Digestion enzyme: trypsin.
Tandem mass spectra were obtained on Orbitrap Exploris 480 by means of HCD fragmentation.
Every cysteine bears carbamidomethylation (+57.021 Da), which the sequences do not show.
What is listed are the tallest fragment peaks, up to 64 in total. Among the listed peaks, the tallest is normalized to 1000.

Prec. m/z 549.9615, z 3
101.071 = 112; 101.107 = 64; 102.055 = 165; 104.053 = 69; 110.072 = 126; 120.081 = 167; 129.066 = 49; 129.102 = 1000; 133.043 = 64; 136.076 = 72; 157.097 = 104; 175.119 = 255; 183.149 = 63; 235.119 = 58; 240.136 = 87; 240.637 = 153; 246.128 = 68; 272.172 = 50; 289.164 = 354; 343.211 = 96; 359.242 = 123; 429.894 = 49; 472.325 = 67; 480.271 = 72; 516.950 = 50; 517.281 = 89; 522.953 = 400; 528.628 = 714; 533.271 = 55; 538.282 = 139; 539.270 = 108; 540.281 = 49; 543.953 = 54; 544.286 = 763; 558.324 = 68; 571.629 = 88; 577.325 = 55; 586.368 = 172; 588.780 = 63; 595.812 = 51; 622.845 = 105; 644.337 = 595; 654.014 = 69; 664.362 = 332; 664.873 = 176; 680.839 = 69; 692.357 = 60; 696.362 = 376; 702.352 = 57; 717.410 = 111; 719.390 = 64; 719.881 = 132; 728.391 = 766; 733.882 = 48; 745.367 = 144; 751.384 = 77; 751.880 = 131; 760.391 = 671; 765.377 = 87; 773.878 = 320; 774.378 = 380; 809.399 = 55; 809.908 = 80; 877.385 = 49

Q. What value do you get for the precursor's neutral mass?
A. 1646.863 Da, the result of (m/z minus 1.00728) times 3.

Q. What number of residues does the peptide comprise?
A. A total of 13 residues.

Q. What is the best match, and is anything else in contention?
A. KQM(+15.99)ERELMNLAIR - high

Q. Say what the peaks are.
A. 175.119 is y1 +R; 359.242 is y3 +AI; 472.325 is y4 +L; 586.368 is y5 +N; 717.410 is y6 +M; 480.271 is y8++ +EL; 558.324 is y9++ +R; 622.845 is y10++ +E; 696.362 is y11++ +M(+15.99); 760.391 is y12++ +Q; 588.780 is b9++; 680.839 is b11++ +LA; 664.362 is y11-CH4SO++; 728.391 is y12-CH4SO++; 751.384 is y12-H2O++; 751.880 is y12-NH3++; 240.136 is b2-NH3; 120.081 is b2-H2O++; 101.107 is a1; 528.628 is precursor-CH4SO+++; 543.953 is precursor-H2O+++; 544.286 is precursor-NH3+++; 101.071 is Imm-Q; 102.055 is Imm-E; 104.053 is Imm-M

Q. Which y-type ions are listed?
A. y1, y3, y4, y5, y6, y8, y9, y10, y11 and y12.

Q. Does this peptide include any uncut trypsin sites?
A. 2, namely after K1 and R5.